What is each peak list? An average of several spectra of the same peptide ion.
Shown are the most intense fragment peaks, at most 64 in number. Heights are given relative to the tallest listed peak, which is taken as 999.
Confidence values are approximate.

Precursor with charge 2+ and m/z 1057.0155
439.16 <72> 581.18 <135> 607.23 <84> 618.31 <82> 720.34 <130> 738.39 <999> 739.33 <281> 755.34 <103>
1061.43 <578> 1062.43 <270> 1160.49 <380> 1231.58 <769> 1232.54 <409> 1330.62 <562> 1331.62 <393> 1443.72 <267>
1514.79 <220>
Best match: SGGFSYAIVAVGEHPYTETK [90%]
Molecular formula: C96H141N23O31 | Matched intensity: 97% | Order not shown by the fragments: S1-Y6, G12-H14, P15-K20
Assignments:
439.16 <72>[n/a] 581.18 <135>[b6-H2O] 607.23 <84>[y11-H2O²⁺] 618.31 <82>[n/a] 720.34 <130>[y6-H2O] 738.39 <999>[y6] 739.33 <281>[y6 13C] 755.34 <103>[a8]
1061.43 <578>[y9] 1062.43 <270>[y9 13C] 1160.49 <380>[y10] 1231.58 <769>[y11] 1232.54 <409>[y11 13C] 1330.62 <562>[y12] 1331.62 <393>[y12 13C] 1443.72 <267>[y13]
1514.79 <220>[y14]

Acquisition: Sample origin: Zea mays. Fragmentation | HCD. Low-resolution MS/MS; allow 0.5 m/z on fragment masses.